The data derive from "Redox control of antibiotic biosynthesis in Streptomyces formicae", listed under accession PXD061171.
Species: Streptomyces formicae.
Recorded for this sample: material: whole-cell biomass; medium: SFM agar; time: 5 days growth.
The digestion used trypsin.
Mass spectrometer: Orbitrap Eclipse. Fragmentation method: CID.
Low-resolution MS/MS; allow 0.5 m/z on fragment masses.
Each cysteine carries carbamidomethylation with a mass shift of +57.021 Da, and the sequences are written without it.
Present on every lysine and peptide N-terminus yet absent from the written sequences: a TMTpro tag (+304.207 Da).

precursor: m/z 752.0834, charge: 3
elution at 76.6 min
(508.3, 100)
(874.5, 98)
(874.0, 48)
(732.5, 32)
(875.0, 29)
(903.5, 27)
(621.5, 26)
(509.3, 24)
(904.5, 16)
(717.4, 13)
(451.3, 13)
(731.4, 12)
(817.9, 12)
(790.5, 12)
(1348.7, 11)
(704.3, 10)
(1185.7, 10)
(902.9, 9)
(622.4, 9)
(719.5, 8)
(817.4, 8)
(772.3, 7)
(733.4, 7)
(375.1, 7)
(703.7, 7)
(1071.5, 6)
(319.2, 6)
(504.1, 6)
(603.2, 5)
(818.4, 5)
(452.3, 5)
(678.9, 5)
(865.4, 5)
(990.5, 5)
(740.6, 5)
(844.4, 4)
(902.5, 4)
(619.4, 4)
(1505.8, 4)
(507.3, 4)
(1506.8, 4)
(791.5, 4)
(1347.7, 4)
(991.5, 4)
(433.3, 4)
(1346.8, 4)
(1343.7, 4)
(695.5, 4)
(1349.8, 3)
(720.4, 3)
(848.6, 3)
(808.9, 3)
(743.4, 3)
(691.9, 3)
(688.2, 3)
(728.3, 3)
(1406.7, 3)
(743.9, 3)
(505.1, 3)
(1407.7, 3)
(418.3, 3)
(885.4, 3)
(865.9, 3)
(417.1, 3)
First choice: IDSVALSN(deam)GDEVQIGK (90%)
Modifications: deamidation on N8
Chemical formula: C85[13C]14H166N20[15N]4O34
Theoretical neutral mass: 2253.2349 Da
Precursor mass error: -2.9 ppm
Backbone bonds with an ion: 10 of 15
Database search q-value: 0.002
Protein match: FHA domain-containing protein (KY5_1113c, A0A291Q319)
Organism: Streptomyces formicae
Peak assignments:
(508.3, 100) (y2+)
(874.5, 98) (?)
(874.0, 48) (b14++)
(732.5, 32) (y4-NH3+)
(875.0, 29) (?)
(903.5, 27) (b6+)
(621.5, 26) (y3+)
(509.3, 24) (y2+ 13C)
(904.5, 16) (b6+ 13C)
(717.4, 13) (?)
(451.3, 13) (y1+)
(731.4, 12) (y4-H2O+)
(817.9, 12) (?)
(790.5, 12) (b5+)
(1348.7, 11) (?)
(704.3, 10) (b11++)
(1185.7, 10) (?)
(902.9, 9) (b15++)
(622.4, 9) (y3+ 13C)
(719.5, 8) (b4+)
(817.4, 8) (b13++)
(772.3, 7) (?)
(733.4, 7) (y4-NH3+ 13C)
(375.1, 7) (?)
(703.7, 7) (?)
(1071.5, 6) (?)
(319.2, 6) (?)
(504.1, 6) (?)
(603.2, 5) (?)
(818.4, 5) (?)
(452.3, 5) (y1+ 13C)
(678.9, 5) (?)
(865.4, 5) (?)
(990.5, 5) (b7+)
(740.6, 5) (?)
(844.4, 4) (?)
(902.5, 4) (?)
(619.4, 4) (?)
(1505.8, 4) (b12+)
(507.3, 4) (?)
(1506.8, 4) (b12+ 13C)
(791.5, 4) (b5+ 13C)
(1347.7, 4) (?)
(991.5, 4) (?)
(433.3, 4) (y1-H2O+)
(1346.8, 4) (?)
(1343.7, 4) (?)
(695.5, 4) (?)
(1349.8, 3) (?)
(720.4, 3) (b4+ 13C)
(848.6, 3) (y5+)
(808.9, 3) (?)
(743.4, 3) (?)
(691.9, 3) (?)
(688.2, 3) (?)
(728.3, 3) (?)
(1406.7, 3) (b11+)
(743.9, 3) (?)
(505.1, 3) (?)
(1407.7, 3) (b11+ 13C)
(418.3, 3) (b1+)
(885.4, 3) (?)
(865.9, 3) (?)
(417.1, 3) (?)